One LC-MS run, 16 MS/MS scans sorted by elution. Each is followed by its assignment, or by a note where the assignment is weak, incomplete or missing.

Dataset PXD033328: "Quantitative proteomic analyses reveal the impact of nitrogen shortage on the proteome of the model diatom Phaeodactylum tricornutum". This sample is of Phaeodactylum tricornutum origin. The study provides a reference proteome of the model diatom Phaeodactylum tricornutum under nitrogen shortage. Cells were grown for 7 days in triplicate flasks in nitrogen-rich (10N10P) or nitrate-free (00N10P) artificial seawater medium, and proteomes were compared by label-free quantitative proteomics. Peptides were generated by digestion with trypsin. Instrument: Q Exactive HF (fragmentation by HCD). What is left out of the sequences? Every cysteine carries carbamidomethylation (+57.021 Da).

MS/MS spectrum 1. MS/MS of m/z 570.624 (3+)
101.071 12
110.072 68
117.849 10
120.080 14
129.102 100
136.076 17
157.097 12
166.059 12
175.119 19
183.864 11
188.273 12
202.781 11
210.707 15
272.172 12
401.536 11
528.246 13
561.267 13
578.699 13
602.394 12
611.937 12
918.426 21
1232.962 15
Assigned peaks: 175.12 = y1+ +R | 561.27 = y4+ +QEE | 918.43 = y8+ | 528.25 = y9++ +H | 157.10 = b2+ +GV | 129.10 = a2+ | 101.07 = immonium Q | 110.07 = immonium H
Leading candidate: GVQAVSIHGGKDQEER
ID confidence: 90%
Next best: none

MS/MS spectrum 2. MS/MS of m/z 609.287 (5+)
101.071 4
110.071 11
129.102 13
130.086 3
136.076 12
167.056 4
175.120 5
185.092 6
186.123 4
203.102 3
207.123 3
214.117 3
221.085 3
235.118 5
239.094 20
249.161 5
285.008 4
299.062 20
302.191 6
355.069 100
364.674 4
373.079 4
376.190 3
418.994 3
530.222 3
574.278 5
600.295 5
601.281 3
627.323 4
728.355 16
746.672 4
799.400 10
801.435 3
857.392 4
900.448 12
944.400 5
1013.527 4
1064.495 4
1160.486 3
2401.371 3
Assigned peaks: -
Leading candidate: no confident match

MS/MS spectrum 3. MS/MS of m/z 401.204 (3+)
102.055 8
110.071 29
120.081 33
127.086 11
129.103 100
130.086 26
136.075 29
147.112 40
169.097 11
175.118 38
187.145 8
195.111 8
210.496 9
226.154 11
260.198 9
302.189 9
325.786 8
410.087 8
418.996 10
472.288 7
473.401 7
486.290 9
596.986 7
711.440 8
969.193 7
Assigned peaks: -
Leading candidate: no reliable match

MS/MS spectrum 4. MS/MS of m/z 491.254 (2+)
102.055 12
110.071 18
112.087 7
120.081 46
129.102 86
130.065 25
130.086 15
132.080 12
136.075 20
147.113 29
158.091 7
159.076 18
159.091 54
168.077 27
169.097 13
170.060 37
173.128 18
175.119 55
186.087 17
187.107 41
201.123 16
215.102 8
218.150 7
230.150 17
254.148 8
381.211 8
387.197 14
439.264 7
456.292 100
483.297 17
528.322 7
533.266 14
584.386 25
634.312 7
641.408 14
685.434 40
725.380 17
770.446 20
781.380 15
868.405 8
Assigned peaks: 175.12 = y1+ +R | 533.27 = y5+ | 634.31 = y6+ +T | 781.38 = y7+ +F | 868.41 = y8+ +S | 201.12 = b2+ +LS | 158.09 = y1-NH3+ | 173.13 = a2+ | 102.06 = immonium E | 112.09 = immonium R-NH3 | 120.08 = immonium F
Leading candidate: LSFTATGER
ID confidence: 90%
Next best: none

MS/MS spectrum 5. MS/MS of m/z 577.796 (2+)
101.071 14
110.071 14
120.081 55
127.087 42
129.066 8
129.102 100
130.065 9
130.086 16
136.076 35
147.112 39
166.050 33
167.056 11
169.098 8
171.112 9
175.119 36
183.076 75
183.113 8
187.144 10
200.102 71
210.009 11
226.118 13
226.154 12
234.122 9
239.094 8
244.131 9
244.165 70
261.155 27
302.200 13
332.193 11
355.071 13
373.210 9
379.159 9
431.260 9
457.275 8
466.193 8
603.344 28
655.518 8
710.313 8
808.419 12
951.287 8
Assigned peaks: 147.11 = y1+ +K | 244.17 = y2+ +P | 457.28 = y4+ +NV | 808.42 = y7+ +STY | 200.10 = b2+ +AQ | 129.10 = y1-H2O+ | 130.09 = y1-NH3+ | 226.15 = y2-H2O+ | 183.08 = b2-NH3+ | 379.16 = int(TYN) | 466.19 = int(STYN) | 101.07 = immonium Q | 120.08 = immonium F | 136.08 = immonium Y
Leading candidate: AQFSTYNVPK
ID confidence: 90%
Next best: none

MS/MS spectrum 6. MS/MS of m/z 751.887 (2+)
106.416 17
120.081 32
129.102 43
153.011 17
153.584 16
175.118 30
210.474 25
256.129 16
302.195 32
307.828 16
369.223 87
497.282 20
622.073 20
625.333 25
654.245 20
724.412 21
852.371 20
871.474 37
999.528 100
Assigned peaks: -
Leading candidate: unassigned

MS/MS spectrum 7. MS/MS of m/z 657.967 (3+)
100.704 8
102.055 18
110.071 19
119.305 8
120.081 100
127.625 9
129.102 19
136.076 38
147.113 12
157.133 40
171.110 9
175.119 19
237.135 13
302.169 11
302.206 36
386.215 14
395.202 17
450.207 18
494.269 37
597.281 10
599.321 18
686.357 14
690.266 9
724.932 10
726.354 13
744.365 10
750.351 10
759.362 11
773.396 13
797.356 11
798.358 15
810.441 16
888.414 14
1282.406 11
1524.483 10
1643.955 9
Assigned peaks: 175.12 = y1+ +R | 450.21 = y3+ +QM[+15.9949] | 750.35 = y6+ +SNV | 395.20 = b4+ | 494.27 = b5+ +V | 744.37 = b7+ +YS | 386.22 = y3-CH4SO+ | 599.32 = y5-CH4SO+ | 686.36 = y6-CH4SO+ | 888.41 = y8-CH4SO+ | 726.35 = b7-H2O+ | 237.14 = int(VH) | 102.06 = immonium E | 110.07 = immonium H | 120.08 = immonium F | 136.08 = immonium Y
Leading candidate: ASVHVYSFEDSSNVQM[+15.9949]R
ID confidence: 90%
Next best: none

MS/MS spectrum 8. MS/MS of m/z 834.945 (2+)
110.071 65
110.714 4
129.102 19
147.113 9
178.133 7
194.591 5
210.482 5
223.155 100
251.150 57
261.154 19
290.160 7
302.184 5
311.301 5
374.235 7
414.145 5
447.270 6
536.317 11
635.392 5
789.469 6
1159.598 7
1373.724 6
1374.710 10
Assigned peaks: -
Leading candidate: not identified

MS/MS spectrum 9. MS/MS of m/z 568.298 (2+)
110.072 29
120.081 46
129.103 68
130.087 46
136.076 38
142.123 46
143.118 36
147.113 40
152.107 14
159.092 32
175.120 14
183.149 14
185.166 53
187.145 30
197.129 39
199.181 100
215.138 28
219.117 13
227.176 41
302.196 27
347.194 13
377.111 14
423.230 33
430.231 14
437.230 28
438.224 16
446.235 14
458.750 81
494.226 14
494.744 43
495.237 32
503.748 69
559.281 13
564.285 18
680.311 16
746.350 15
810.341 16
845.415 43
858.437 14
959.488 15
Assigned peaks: 147.11 = y1+ +K | 810.34 = y6+ | 227.18 = b2+ +LL | 129.10 = y1-H2O+ | 130.09 = y1-NH3+ | 746.35 = y6-CH4SO+ | 845.42 = y7-CH4SO+ | 199.18 = a2+ | 559.28 = parent-H2O++ | 377.11 = int(M[+15.9949]ND) | 159.09 = immonium W
Leading candidate: LLVM[+15.9949]NDWTK
ID confidence: 45%
Next best: none

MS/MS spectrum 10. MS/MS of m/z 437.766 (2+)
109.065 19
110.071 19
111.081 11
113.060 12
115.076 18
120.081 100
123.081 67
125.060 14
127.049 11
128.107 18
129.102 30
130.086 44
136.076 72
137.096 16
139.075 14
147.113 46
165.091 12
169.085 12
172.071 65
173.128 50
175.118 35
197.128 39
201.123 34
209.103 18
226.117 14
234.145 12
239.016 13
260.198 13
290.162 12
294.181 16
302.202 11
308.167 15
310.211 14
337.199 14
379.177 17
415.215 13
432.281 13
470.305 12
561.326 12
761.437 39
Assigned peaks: 147.11 = y1+ +K | 260.20 = y2+ +L | 432.28 = y4+ +TA | 561.33 = y5+ +E | 761.44 = y7+ +SL | 201.12 = b2+ +LS | 129.10 = y1-H2O+ | 130.09 = y1-NH3+ | 173.13 = a2+
Leading candidate: LSLETALK
ID confidence: 95%
Next best: none

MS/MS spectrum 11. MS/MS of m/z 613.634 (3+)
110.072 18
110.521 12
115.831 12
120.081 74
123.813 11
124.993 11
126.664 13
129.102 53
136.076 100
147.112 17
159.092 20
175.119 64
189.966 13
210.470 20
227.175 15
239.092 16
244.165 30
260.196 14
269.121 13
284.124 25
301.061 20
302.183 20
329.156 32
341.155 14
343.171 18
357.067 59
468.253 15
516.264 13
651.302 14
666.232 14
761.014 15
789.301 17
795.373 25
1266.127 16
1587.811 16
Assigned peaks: -
Leading candidate: unknown

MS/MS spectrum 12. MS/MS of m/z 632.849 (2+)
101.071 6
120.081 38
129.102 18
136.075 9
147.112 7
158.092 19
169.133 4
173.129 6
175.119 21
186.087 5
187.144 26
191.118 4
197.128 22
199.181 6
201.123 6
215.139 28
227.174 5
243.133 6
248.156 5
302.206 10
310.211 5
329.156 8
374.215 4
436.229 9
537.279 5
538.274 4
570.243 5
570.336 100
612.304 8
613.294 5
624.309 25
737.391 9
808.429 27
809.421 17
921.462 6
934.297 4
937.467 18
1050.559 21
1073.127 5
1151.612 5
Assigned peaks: -
Leading candidate: no peptide assigned

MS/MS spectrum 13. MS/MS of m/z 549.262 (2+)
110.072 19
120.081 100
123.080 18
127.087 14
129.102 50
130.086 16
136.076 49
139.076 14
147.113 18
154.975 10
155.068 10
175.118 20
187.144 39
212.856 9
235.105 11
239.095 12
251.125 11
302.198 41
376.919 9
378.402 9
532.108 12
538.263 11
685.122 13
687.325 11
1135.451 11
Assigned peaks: -
Leading candidate: no peptide assigned

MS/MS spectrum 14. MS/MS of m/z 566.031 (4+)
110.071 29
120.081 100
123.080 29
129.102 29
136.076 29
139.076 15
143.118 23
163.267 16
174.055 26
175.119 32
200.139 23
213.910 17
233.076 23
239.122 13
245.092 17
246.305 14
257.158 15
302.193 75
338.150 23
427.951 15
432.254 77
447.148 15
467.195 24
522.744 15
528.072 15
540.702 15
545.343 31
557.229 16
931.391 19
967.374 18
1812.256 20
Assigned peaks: -
Leading candidate: no confident match

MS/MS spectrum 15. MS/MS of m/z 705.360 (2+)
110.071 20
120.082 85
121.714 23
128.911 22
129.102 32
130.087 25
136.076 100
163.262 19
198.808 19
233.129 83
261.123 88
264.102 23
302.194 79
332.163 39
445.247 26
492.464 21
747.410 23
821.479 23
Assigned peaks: 747.41 = y6+ | 261.12 = b2+ +YP | 332.16 = b3+ +A | 129.10 = y1-H2O+ | 130.09 = y1-NH3+ | 233.13 = a2+ | 445.25 = int(PYAI) | 136.08 = immonium Y
Leading candidate: YPAPYAIIDCVK
ID confidence: 70%
Next best: none

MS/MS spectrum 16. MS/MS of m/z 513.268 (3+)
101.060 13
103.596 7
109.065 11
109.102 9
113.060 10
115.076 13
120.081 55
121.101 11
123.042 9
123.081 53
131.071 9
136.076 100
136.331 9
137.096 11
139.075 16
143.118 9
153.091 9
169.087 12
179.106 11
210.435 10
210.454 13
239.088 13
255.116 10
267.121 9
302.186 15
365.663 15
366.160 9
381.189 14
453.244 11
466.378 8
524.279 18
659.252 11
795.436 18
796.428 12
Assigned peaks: -
Leading candidate: none found